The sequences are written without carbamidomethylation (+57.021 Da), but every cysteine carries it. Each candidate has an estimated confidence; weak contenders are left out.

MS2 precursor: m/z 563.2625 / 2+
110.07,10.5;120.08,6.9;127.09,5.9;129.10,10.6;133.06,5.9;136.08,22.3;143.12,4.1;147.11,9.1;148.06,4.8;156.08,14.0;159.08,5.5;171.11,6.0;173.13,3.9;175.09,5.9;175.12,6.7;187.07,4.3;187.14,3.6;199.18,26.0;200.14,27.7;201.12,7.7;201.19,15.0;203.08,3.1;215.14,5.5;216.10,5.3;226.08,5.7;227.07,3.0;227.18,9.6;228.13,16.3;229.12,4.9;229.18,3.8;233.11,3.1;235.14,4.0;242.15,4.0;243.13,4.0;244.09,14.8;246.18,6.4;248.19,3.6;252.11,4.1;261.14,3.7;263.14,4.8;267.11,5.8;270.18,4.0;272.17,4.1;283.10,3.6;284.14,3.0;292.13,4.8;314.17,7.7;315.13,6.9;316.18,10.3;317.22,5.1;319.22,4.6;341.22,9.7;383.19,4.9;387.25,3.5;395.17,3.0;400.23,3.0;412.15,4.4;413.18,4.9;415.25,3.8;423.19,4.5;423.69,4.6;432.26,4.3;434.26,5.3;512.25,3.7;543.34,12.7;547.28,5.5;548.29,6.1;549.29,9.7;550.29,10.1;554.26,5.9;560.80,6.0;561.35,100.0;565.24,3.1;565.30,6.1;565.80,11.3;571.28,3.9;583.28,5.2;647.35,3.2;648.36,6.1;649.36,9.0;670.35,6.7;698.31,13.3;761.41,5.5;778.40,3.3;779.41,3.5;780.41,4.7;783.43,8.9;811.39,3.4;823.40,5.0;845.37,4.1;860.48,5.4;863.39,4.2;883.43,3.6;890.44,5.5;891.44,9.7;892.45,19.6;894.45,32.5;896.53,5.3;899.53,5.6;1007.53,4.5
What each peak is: y1+ (156.08), y2+ (284.14), y3+ (413.18), y4+ (512.25), y5+ (583.28), y6+ (698.31), y7+ (811.39), b2+ (244.09), b3+ (315.13), y2-NH3+ (267.11), y3-H2O+ (395.17), b2-H2O+ (226.08), b2-NH3+ (227.07), a2+ (216.10), precursor-H2O++ (554.26), immonium H (110.07)
Top candidate: QDAIDAVEQH (very likely)
Calculated mass: 1124.5098 Da
Error: +0.6 ppm
Matched intensity: 14%
Bonds covered: 8 of 9
Protein: ATP-dependent protease ATPase subunit HslU (hslU, P0A6H6)
Position in protein: 241-250
Protein's organism: Escherichia coli
Neutral mass: 1124.510 Da
Residues the ladder does not order: Q1-D2

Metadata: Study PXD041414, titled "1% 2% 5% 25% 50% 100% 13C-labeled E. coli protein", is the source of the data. Sample from Escherichia coli. E. coli grown in M9 with 12C/13C glucose mixes; TCA-acetone protein extraction, FASP trypsin digestion; UltiMate 3000 nanoLC with Orbitrap Fusion Tribrid, data-dependent acquisition. Conditions of this sample: material: cells; medium: M9 minimal medium with glucose; extract: TCA-acetone protein extract, FASP tryptic digest; treatment: 13C-glucose labelling; dose: 5% 13C atom abundance. Protein cleavage by trypsin. Fragmentation was carried out by HCD, with Orbitrap Fusion as the instrument.